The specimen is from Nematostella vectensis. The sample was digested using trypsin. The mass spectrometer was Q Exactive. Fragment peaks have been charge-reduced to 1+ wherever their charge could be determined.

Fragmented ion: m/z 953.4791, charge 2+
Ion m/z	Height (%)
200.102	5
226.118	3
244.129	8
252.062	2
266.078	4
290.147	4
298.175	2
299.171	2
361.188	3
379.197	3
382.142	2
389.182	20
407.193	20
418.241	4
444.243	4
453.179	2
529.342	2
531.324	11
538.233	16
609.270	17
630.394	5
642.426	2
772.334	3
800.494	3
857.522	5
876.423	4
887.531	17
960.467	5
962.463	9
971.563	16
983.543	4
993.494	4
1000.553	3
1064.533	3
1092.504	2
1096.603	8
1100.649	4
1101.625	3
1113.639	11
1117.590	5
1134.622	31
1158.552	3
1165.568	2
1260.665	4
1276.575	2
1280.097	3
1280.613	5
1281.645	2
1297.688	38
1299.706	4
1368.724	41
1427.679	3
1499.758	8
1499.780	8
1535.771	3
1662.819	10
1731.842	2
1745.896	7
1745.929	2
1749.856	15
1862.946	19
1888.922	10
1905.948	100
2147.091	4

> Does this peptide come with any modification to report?
Yes, the peptide bears carbamylation on the N-terminus.

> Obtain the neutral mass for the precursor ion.
M = (m/z − 1.00728) × 2 = 1904.944 Da.

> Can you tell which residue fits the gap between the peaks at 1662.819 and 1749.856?
Gap 87.037: serine (S), residue mass 87.032.

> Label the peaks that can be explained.
290.147 = y2, 418.241 = y3, 531.324 = y4, 630.394 = y5, 857.522 = y7, 971.563 = y8, 1134.622 = y9, 1297.688 = y10, 1368.724 = y11, 1499.758 = y12, 1662.819 = y13, 1749.856 = y14, 244.129 = b2, 407.193 = b3, 538.233 = b4, 609.270 = b5, 772.334 = b6, 1276.575 = b10, 1731.842 = b14, 1117.590 = y9-NH3, 226.118 = b2-H2O, 389.182 = b3-H2O, 379.197 = a3, 1905.948 = precursor, 382.142 = internal SYM, 453.179 = internal SYMA

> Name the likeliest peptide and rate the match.
(carb)-LSYMAYYNNLVLKDR
Match confidence: probable, 90%

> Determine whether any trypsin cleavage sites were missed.
Yes; the enzyme missed 1, after K13.

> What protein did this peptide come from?
Vitellogenin (NEMVEDRAFT_v1g205229, A7S177), residues 677 to 691.